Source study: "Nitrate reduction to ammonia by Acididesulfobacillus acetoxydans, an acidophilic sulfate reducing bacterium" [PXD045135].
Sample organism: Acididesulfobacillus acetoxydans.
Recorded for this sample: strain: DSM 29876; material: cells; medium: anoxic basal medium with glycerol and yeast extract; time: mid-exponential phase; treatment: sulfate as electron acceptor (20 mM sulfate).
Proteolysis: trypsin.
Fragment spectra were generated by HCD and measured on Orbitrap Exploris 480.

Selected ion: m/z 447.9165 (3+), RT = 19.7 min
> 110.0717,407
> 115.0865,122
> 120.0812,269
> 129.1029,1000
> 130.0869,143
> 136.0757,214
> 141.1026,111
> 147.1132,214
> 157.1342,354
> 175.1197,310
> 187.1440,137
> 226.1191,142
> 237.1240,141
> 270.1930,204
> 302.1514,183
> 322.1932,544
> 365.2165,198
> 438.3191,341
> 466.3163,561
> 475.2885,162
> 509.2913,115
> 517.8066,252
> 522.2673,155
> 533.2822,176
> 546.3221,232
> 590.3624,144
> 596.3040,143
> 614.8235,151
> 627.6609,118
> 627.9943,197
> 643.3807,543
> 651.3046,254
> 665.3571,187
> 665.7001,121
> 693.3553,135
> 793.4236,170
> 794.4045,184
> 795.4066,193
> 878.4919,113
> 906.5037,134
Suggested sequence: RLPVPQEAEFR
Confidence: 0.99
Modified residues: none; Chemical formula: C60H96N18O17; Precursor mass error: +5.6 ppm; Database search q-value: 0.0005; Source protein: Thioredoxin reductase (DEACI_2033, A0A8S0Y3M4); Position in protein: 233-243
Ions assigned:
> 110.0717,407 unassigned
> 115.0865,122 unassigned
> 120.0812,269 imm. F
> 129.1029,1000 unassigned
> 130.0869,143 unassigned
> 136.0757,214 unassigned
> 141.1026,111 unassigned
> 147.1132,214 unassigned
> 157.1342,354 unassigned
> 175.1197,310 y_1
> 187.1440,137 unassigned
> 226.1191,142 y_3^2
> 237.1240,141 unassigned
> 270.1930,204 b_2
> 302.1514,183 unassigned
> 322.1932,544 unassigned
> 365.2165,198 unassigned
> 438.3191,341 a_4
> 466.3163,561 b_4
> 475.2885,162 unassigned
> 509.2913,115 unassigned
> 517.8066,252 unassigned
> 522.2673,155 y_4
> 533.2822,176 unassigned
> 546.3221,232 unassigned
> 590.3624,144 unassigned
> 596.3040,143 unassigned
> 614.8235,151 unassigned
> 627.6609,118 unassigned
> 627.9943,197 unassigned
> 643.3807,543 unassigned
> 651.3046,254 y_5
> 665.3571,187 unassigned
> 665.7001,121 unassigned
> 693.3553,135 unassigned
> 793.4236,170 unassigned
> 794.4045,184 unassigned
> 795.4066,193 unassigned
> 878.4919,113 unassigned
> 906.5037,134 unassigned